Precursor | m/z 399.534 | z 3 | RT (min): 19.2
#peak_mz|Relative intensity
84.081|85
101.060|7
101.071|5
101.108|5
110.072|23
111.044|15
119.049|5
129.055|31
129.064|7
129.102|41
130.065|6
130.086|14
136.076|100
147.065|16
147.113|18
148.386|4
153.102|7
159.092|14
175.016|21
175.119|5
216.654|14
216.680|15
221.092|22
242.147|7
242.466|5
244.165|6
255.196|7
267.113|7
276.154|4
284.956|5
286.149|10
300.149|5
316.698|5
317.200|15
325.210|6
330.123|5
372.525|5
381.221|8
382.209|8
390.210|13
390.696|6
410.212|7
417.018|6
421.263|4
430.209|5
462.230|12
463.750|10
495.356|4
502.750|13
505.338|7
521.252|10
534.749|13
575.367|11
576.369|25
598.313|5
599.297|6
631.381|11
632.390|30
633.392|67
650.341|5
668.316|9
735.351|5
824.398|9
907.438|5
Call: KPM(ox)GPAHWEK
Confidence: 0.99
Modifications: oxidation on M3; Chemical formula: C54H81N15O14S; Cleavages seen: 7 of 9; Protein match: Protein FAM98A (Fam98a, Q3TJZ6); Residues: 194-203; Organism: Mus musculus; Order not fixed by the main ion series: P2-M3, P5-A6
Assigned peaks:
| m/z | ion |
|---|---|
| 147.113 | y(1) +K |
| 276.154 | y(2) +E |
| 462.230 | y(3) +W |
| 599.297 | y(4) +H |
| 300.149 | y(4)^2 |
| 824.398 | y(7) +GPA |
| 534.749 | y(9)^2 +PM(ox) |
| 430.209 | b(4) |
| 735.351 | b(7) +PAH |
| 129.102 | y(1)-H2O |
| 130.086 | y(1)-NH3 |
| 907.438 | y(8)-CH4SO |
| 502.750 | y(9)-CH4SO^2 |
| 101.108 | a(1) |
| 84.081 | imm. K-NH3 |
| 110.072 | imm. H |
| 159.092 | imm. W |

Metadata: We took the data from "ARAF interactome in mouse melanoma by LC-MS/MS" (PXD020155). The specimen is from Mus musculus. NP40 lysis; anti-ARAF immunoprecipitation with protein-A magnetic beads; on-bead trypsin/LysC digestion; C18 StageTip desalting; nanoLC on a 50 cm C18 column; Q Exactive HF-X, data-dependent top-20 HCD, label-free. The sample: strain: NRAS-mutated mouse melanoma cells; material: cultured melanoma cells; medium: HAM F-12 with 10% fetal bovine serum; extract: anti-ARAF immunoprecipitation, on-bead tryptic digest. Proteins were proteolysed with trypsin. Spectra were acquired by HCD fragmentation; the instrument was Q Exactive HF-X.